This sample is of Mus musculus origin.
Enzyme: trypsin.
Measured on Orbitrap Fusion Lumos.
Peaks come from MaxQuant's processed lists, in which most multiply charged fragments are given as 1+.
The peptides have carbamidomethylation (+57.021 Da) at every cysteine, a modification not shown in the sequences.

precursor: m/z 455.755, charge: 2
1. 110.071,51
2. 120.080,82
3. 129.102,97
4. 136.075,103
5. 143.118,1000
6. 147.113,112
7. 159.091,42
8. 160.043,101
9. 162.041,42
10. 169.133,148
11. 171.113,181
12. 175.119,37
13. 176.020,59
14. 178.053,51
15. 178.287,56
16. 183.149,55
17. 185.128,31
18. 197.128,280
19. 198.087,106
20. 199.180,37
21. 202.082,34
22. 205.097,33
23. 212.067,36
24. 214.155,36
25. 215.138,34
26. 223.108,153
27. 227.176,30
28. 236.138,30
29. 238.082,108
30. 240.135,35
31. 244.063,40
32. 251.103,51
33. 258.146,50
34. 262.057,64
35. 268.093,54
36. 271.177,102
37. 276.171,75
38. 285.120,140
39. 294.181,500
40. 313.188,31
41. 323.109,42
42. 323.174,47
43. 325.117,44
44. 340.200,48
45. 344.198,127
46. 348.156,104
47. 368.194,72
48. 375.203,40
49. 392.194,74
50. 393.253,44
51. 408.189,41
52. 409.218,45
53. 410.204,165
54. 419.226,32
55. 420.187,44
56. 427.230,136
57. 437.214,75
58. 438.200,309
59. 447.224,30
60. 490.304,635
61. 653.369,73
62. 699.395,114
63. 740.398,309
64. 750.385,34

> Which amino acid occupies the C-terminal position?
Lysine, symbol K.

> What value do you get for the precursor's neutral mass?
909.495 Da, obtained as 2 × (m/z − 1.00728).

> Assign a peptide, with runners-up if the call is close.
1. GLSYPVFK	high, 99%

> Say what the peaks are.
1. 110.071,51 [?]
2. 120.080,82 [imm F]
3. 129.102,97 [y1-18]
4. 136.075,103 [imm Y]
5. 143.118,1000 [a2]
6. 147.113,112 [y1]
7. 159.091,42 [?]
8. 160.043,101 [?]
9. 162.041,42 [?]
10. 169.133,148 [internal-PV-28]
11. 171.113,181 [b2]
12. 175.119,37 [?]
13. 176.020,59 [?]
14. 178.053,51 [?]
15. 178.287,56 [?]
16. 183.149,55 [?]
17. 185.128,31 [?]
18. 197.128,280 [internal-PV]
19. 198.087,106 [?]
20. 199.180,37 [?]
21. 202.082,34 [?]
22. 205.097,33 [?]
23. 212.067,36 [?]
24. 214.155,36 [?]
25. 215.138,34 [?]
26. 223.108,153 [internal-SY-28]
27. 227.176,30 [?]
28. 236.138,30 [?]
29. 238.082,108 [?]
30. 240.135,35 [b3-18]
31. 244.063,40 [?]
32. 251.103,51 [internal-SY]
33. 258.146,50 [b3]
34. 262.057,64 [?]
35. 268.093,54 [?]
36. 271.177,102 [?]
37. 276.171,75 [y2-18]
38. 285.120,140 [?]
39. 294.181,500 [y2]
40. 313.188,31 [?]
41. 323.109,42 [?]
42. 323.174,47 [?]
43. 325.117,44 [?]
44. 340.200,48 [?]
45. 344.198,127 [internal-PVF]
46. 348.156,104 [internal-SYP]
47. 368.194,72 [?]
48. 375.203,40 [?]
49. 392.194,74 [?]
50. 393.253,44 [y3]
51. 408.189,41 [?]
52. 409.218,45 [?]
53. 410.204,165 [?]
54. 419.226,32 [?]
55. 420.187,44 [?]
56. 427.230,136 [?]
57. 437.214,75 [?]
58. 438.200,309 [?]
59. 447.224,30 [internal-SYPV]
60. 490.304,635 [y4]
61. 653.369,73 [y5]
62. 699.395,114 [?]
63. 740.398,309 [y6]
64. 750.385,34 [?]

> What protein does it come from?
ATP-dependent RNA helicase DDX54 (Ddx54, Q8K4L0), residues 101 to 108.

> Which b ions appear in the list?
b2 and b3.

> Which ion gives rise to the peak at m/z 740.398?
mz=740.398; ion=y6; description=the last 6 residues (SYPVFK), charge 1+